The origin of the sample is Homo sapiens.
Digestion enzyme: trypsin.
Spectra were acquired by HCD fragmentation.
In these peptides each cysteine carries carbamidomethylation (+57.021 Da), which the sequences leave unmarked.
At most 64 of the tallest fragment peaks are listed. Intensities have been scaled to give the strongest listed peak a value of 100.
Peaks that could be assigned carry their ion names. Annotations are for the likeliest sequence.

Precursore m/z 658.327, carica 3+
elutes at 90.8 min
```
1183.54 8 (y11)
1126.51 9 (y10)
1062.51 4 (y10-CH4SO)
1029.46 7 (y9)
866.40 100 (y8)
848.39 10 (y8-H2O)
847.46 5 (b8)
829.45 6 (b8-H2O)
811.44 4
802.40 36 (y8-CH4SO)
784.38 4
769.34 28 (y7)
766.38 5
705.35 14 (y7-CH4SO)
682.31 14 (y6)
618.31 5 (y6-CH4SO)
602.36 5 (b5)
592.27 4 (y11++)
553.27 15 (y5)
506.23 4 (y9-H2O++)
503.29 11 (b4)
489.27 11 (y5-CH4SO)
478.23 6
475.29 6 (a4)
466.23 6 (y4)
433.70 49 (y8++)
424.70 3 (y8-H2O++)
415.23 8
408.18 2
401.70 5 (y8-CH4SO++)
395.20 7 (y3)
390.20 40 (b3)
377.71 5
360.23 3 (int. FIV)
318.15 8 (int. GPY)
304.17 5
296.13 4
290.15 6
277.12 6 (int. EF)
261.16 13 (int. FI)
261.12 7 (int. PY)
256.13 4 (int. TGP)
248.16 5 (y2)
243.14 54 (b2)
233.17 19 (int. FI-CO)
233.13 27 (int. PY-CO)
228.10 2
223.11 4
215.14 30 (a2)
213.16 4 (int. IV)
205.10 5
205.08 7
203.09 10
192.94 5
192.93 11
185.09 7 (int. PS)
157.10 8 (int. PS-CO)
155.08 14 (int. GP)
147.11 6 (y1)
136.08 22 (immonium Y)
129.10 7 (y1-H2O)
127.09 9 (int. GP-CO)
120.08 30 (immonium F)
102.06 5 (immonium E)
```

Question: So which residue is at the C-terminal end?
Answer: Lysine [K].

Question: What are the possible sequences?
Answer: LEFIVSTGPYPSESAM[Oxidation]TK
Estimated confidence: 99%